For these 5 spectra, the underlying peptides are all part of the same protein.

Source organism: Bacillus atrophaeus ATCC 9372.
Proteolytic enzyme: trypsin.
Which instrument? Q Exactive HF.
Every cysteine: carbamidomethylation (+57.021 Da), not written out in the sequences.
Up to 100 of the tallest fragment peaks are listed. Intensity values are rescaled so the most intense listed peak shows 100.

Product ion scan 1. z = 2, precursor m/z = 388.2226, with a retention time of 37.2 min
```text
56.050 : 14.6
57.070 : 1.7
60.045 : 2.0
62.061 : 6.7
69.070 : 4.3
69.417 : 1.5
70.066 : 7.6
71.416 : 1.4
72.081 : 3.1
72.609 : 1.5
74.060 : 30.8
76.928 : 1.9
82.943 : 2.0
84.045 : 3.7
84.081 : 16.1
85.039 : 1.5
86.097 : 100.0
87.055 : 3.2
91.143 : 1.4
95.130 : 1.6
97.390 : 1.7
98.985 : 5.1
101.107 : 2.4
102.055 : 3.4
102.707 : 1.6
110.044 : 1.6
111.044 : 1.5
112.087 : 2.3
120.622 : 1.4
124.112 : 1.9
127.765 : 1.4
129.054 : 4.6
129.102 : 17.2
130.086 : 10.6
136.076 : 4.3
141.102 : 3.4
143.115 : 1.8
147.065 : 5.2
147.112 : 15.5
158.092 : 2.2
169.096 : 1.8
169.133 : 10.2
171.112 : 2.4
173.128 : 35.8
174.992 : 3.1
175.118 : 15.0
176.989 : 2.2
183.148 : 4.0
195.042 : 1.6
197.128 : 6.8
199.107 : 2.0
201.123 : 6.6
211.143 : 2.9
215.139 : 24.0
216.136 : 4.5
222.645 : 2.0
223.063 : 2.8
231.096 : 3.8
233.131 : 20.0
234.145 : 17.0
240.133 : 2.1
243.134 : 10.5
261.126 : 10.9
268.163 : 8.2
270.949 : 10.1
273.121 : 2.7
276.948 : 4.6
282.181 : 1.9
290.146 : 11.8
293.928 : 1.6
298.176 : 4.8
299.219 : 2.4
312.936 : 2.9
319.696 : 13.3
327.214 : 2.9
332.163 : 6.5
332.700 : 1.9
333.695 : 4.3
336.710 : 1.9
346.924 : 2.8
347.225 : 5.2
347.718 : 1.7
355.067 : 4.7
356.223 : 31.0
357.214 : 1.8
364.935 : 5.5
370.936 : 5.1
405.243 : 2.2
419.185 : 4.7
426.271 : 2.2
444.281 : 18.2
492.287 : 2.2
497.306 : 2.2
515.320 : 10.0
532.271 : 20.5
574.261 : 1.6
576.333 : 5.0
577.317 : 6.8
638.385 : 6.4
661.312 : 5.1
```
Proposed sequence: M(ox)LAPLSK
Estimated probability: 98%
Peak annotations:
S immonium 60.045
P immonium 70.066
K-NH3 immonium 84.081
L/I immonium 86.097
K immonium 101.107
y1-H2O 129.102
y1-NH3 130.086
y1 147.112
b2-CH4SO 197.128
y2-H2O 216.136
y4++ 222.645
a2 233.131
y2 234.145
b2 261.126
b3-CH4SO 268.163
int. LAP 282.181
int. PLS 298.176
b3 332.163
y3 347.225
precursor-CH4SO++ 356.223
y4-H2O 426.271
y4 444.281
y5-H2O 497.306
y5 515.320

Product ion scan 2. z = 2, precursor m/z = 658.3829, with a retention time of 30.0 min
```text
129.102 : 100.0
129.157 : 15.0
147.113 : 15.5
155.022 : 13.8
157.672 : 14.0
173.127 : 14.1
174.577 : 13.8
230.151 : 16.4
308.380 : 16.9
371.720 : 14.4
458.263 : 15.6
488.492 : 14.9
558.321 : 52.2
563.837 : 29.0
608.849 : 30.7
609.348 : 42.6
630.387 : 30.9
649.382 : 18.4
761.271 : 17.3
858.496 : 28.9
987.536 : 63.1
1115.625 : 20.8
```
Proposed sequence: VTKEDIINAGKK
Estimated probability: 99%
Peak annotations:
y1-H2O 129.102
y1 147.113
a2 173.127
b4 458.263
y10++ 558.321
y11++ 608.849
y11++ isotope 609.348
y6 630.387
precursor-H2O++ 649.382
y8 858.496
y9 987.536
y10 1115.625

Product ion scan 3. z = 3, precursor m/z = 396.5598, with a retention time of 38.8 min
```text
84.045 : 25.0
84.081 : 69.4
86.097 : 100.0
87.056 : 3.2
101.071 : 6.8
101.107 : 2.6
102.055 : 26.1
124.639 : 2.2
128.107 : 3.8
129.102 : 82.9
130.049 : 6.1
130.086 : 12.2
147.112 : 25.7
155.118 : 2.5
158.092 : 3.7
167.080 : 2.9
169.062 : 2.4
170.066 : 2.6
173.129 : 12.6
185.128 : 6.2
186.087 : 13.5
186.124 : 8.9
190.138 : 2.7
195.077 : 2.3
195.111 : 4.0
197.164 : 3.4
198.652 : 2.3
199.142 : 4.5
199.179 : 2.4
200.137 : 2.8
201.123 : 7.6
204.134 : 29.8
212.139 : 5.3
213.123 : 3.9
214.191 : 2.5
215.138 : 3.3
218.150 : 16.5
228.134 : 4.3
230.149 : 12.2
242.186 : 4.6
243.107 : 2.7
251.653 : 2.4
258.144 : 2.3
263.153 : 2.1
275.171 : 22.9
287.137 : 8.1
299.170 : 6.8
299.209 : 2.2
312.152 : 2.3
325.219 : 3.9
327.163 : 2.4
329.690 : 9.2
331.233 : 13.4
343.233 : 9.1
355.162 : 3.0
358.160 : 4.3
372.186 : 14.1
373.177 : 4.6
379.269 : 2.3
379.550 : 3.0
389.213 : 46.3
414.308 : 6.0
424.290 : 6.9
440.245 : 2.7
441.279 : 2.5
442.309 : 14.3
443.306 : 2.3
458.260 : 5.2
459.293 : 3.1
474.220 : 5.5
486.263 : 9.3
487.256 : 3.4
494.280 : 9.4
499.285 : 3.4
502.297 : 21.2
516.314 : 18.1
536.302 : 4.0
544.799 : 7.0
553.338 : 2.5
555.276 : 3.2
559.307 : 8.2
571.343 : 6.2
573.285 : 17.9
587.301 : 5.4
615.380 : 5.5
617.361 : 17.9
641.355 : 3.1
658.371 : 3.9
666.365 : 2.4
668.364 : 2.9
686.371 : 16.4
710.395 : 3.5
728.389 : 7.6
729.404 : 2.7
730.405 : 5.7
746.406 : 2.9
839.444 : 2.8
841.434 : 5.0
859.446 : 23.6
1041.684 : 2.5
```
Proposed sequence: VTKEDIINAGK
Estimated probability: 99%
Peak annotations:
E-H2O immonium 84.045
K-NH3 immonium 84.081
L/I immonium 86.097
N immonium 87.056
K immonium 101.107
E immonium 102.055
y1-H2O 129.102
y1-NH3 130.086
y1 147.112
int. NA-CO 158.092
a2 173.129
int. NA 186.087
y2-H2O 186.124
y4++ 195.111
int. IN-CO 200.137
b2 201.123
y2 204.134
int. TK-H2O 212.139
int. IN 228.134
int. TK 230.149
int. NAG 243.107
y5++ 251.653
y3-NH3 258.144
y3 275.171
int. INA 299.170
int. EDI 358.160
y4-NH3 372.186
y4 389.213
b4-H2O 440.245
b4 458.260
int. TKED 474.220
y9++ 494.280
y5 502.297
y10++ 544.799
b5-H2O 555.276
b5 573.285
y6 615.380
a6 658.371
b6-H2O 668.364
b6 686.371
y7 730.405
y8-H2O 841.434
y8 859.446

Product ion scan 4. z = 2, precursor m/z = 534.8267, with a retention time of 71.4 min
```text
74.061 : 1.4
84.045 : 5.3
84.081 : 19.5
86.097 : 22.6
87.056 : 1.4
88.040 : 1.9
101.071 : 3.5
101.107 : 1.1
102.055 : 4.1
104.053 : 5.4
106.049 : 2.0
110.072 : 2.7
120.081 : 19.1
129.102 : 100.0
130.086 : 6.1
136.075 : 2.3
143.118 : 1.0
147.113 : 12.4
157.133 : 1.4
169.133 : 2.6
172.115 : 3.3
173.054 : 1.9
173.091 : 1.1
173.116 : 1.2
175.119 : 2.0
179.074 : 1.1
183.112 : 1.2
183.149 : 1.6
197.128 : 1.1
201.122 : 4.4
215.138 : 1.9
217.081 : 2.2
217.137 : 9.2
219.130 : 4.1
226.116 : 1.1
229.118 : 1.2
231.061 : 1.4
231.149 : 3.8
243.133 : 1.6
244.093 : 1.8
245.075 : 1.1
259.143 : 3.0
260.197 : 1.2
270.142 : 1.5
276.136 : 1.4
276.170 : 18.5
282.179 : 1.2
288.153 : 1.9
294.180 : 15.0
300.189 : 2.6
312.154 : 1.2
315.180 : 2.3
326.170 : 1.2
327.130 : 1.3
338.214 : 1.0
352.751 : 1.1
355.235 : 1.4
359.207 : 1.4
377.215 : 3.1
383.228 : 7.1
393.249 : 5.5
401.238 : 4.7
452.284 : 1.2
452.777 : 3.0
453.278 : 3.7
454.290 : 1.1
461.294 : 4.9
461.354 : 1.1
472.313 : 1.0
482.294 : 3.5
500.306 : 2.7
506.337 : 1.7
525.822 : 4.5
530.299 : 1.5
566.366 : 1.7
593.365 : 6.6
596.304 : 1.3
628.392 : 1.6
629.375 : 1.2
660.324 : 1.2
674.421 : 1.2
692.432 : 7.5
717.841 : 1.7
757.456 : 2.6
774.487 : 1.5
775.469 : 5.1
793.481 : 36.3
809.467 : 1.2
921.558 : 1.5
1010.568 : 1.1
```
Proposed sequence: FKTVSLVFK
Estimated probability: 99%
Peak annotations:
T immonium 74.061
K-NH3 immonium 84.081
L/I immonium 86.097
K immonium 101.107
F immonium 120.081
y1-H2O 129.102
y1-NH3 130.086
y1 147.113
int. TV-H2O 183.112
int. TV 201.122
b2-NH3 259.143
int. TVS-H2O 270.142
b2 276.170
int. VSL-H2O 282.179
int. TVS 288.153
y2 294.180
int. VSL 300.189
b3-H2O 359.207
b3 377.215
y3 393.249
int. TVSL 401.238
y8-H2O++ 452.284
y8++ 461.294
y4 506.337
precursor-H2O++ 525.822
y5 593.365
y6-H2O 674.421
y6 692.432
b7-H2O 757.456
b7 775.469
y7 793.481

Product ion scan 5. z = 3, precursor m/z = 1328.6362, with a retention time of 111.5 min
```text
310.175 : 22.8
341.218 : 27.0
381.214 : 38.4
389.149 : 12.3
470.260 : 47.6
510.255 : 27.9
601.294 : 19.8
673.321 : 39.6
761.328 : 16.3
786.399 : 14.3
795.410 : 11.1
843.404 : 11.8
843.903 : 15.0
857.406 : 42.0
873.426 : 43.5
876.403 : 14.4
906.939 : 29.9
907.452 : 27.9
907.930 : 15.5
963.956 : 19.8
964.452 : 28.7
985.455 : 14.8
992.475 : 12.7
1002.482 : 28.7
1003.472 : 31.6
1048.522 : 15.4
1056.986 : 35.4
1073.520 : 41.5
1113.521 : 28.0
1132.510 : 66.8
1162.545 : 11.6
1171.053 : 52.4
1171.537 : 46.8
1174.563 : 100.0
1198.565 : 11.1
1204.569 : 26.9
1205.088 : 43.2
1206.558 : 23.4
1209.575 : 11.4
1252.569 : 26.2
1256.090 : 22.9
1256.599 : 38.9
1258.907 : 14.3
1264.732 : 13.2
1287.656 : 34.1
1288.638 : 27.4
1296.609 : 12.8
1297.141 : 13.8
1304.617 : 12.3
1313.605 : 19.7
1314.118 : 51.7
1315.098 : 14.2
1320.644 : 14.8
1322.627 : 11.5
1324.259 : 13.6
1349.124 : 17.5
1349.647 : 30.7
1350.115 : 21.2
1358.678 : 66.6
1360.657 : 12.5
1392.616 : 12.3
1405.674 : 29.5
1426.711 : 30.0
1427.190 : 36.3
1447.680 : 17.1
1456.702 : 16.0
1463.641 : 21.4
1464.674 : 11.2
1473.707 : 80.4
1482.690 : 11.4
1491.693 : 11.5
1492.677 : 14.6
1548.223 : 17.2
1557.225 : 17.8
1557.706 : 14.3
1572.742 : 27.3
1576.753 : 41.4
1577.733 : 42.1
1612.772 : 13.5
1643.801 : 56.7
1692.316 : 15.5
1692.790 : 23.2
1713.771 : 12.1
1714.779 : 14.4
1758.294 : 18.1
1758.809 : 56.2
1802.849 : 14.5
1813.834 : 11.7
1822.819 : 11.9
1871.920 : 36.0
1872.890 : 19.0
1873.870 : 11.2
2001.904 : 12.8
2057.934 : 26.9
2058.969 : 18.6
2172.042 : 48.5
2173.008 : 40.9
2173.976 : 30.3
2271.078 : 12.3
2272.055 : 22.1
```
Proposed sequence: LVQEMCKNEPYALHVNGEIDAVDAITAESLYEAYK
Estimated probability: 99%
Peak annotations:
y2 310.175
b3 341.218
y3 381.214
int. QEM 389.149
b4 470.260
y4 510.255
b5 601.294
y5 673.321
b6 761.328
y6 786.399
b14++ 857.406
y7 873.426
b15++ 906.939
b16++ 963.956
b16++ isotope 964.452
b8-H2O 985.455
b17++ 992.475
y8 1002.482
b8 1003.472
b18++ 1056.986
y9 1073.520
b19++ 1113.521
b9 1132.510
b20-NH3++ 1162.545
b20++ 1171.053
y10 1174.563
y22++ 1204.569
b21++ 1206.558
b22++ 1256.090
b22++ isotope 1256.599
y11 1287.656
b23-H2O++ 1304.617
b23++ 1313.605
b23++ isotope 1314.118
precursor-H2O+++ 1322.627
b24++ 1349.124
y12 1358.678
b11 1392.616
b25++ 1405.674
y26++ 1426.711
b26-NH3++ 1447.680
y13-NH3 1456.702
b12 1463.641
y13 1473.707
b27-H2O++ 1482.690
b27++ 1491.693
y28++ 1548.223
b13 1576.753
y15 1643.801
y30++ 1692.316
y16 1758.809
y32-NH3++ 1813.834
y17 1871.920
y20 2172.042
y21 2271.078

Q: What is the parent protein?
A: Metalloprotease (BATR1942_06230, A0ABM5LWT2).

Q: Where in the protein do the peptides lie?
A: FKTVSLVFK (24-32), MLAPLSK (33-39), LVQEMCKNEPYALHVNGEIDAVDAITAESLYEAYK (161-195), VTKEDIINAGK (399-409), VTKEDIINAGKK (399-410).

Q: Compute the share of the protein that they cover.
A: 15% of the protein: 63 of 426 residues.